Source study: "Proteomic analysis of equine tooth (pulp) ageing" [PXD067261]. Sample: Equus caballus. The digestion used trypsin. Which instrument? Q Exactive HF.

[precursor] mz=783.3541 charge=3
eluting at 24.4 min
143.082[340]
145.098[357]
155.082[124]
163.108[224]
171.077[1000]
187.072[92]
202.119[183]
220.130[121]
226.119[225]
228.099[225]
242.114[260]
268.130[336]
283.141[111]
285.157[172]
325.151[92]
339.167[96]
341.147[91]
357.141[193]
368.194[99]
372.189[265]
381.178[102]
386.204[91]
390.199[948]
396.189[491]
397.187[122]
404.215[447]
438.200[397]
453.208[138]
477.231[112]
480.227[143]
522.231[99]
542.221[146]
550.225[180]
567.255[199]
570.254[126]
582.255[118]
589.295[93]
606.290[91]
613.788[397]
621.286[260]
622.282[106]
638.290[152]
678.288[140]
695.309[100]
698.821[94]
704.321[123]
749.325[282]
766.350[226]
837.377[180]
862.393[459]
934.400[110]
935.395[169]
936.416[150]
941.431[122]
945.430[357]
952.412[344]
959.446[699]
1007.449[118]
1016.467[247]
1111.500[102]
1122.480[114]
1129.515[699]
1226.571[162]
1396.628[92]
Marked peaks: nothing assigned
Proposed sequence: unknown
Measured neutral mass: 2347.040 Da